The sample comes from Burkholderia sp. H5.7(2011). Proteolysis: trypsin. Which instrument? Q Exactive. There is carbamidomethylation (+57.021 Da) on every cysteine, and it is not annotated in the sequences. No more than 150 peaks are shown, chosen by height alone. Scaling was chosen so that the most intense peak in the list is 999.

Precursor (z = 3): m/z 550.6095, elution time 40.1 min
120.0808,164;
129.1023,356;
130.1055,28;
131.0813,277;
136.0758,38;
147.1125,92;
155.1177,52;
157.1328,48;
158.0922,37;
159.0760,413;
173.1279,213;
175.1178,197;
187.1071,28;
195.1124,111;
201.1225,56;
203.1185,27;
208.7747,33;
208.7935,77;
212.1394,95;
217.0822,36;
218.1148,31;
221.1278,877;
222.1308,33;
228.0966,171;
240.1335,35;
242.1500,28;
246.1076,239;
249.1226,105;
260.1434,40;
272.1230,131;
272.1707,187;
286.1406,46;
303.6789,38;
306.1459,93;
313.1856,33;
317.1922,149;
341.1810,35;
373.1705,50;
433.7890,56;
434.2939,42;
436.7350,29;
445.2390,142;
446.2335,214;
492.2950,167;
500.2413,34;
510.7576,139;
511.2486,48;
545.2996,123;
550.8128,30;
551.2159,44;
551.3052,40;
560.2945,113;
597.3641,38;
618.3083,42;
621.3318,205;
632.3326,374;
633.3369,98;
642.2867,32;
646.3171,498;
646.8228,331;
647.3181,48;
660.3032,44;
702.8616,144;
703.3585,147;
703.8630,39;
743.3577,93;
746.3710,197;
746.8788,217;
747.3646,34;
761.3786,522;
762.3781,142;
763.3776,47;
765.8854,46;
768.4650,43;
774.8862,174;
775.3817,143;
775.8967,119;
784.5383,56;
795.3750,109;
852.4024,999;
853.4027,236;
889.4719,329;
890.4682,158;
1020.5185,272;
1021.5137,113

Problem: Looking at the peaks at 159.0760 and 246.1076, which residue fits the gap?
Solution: Subtraction gives 87.0316, which matches the residue mass of serine (S) (87.0320).

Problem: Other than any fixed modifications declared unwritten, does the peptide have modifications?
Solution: Modifications to report: none.

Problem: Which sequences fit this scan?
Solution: {"TGSLGDVMKESVEAAR": 0.99}

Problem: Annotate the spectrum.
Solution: a2 (131.0813); y1-NH3 (158.0922); b2 (159.0760); internal SL-CO (173.1279); y1 (175.1178); internal SV (187.1071); internal SL (201.1225); internal ES (217.0822); a3 (218.1148); b3-H2O (228.0966); b3 (246.1076); internal MK (260.1434); internal GDV (272.1230); internal LGD (286.1406); y3 (317.1922); b4-H2O (341.1810); internal SLGD (373.1705); y8++ (445.2390); y4 (446.2335); y9++ (510.7576); y5 (545.2996); y10++ (560.2945); y6 (632.3326); y6 M+1 (633.3369); y12++ (646.3171); y12++ M+1 (646.8228); y13++ (702.8616); y13++ M+1 (703.3585); y13++ M+2 (703.8630); y7-H2O (743.3577); y14++ (746.3710); y14++ M+1 (746.8788); y7 (761.3786); y7 M+1 (762.3781); y7 M+2 (763.3776); y15-H2O++ (765.8854); y15++ (774.8862); y15++ M+1 (775.3817); y8 (889.4719); y8 M+1 (890.4682); y9 (1020.5185); y9 M+1 (1021.5137)

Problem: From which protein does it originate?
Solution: Lon protease (lon, A0AA88Z565, Burkholderia cepacia), residues 629 to 644; number of other genes with the same peptide: 1.

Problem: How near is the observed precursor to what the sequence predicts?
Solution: Theory gives m/z 550.6103; the error is then -1.4 ppm.

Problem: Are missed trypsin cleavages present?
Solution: The missed-cleavage count is 1, with no cut after K9.